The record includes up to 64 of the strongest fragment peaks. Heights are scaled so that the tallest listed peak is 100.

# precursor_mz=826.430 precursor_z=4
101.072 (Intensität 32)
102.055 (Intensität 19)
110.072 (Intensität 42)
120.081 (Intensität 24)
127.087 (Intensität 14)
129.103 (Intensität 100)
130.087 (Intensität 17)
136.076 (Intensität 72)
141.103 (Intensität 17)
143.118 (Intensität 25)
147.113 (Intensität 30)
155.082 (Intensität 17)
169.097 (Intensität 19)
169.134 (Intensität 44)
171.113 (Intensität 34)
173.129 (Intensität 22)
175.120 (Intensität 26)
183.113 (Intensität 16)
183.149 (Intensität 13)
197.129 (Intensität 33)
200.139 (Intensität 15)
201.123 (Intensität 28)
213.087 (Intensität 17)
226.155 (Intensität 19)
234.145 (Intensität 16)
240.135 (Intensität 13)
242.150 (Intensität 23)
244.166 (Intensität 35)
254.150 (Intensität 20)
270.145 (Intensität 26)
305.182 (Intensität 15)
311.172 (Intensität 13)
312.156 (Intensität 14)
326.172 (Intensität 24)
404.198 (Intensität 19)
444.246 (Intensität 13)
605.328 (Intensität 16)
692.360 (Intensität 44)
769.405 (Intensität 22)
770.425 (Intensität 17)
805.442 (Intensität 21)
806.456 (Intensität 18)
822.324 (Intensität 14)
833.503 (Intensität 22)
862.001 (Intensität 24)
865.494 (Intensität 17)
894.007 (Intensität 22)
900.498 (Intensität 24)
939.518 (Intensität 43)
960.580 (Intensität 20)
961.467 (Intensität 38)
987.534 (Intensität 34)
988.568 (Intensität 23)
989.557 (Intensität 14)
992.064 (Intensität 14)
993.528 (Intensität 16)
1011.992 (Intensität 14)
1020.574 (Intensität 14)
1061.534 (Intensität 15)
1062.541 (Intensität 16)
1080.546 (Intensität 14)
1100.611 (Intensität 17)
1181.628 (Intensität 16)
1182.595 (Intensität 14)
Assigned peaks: 147.113 (y1 +K) | 244.166 (y2 +P) | 404.198 (y3 +C[+57.0215]) | 900.498 (y8) | 987.534 (y9 +S) | 1100.611 (y10 +L) | 961.467 (y17(2+)) | 1011.992 (y18(2+) +T) | 1061.534 (y19(2+) +V) | 444.246 (b4) | 769.405 (b7 +PVE) | 939.518 (b9 +IG) | 129.103 (y1-H2O) | 130.087 (y1-NH3) | 226.155 (y2-H2O) | 326.172 (internal EPV) | 101.072 (imm Q) | 102.055 (imm E) | 110.072 (imm H)
Possible sequences:
* KVSEPVEIGIQVTPDEDDHLLSPTKGIC[+57.0215]PK selected as M+1 (0.80)
* KVSEPVEIGIQ[+0.9840]VTPDEDDHLLSPTKGIC[+57.0215]PK (0.10)
Protein: B-cell lymphoma/leukemia 11B (BCL11B, Q9C0K0); Observed mass: 3301.691 Da (M+1 peak)

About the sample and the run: The origin of the sample is Homo sapiens. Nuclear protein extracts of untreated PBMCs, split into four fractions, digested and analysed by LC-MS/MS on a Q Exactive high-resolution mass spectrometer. Conditions of this sample: material: peripheral blood mononuclear cells; treatment: untreated control; extract: nuclear proteins; method: Q Exactive LC-MS/MS. Enzyme: trypsin. Ions fragmented via HCD.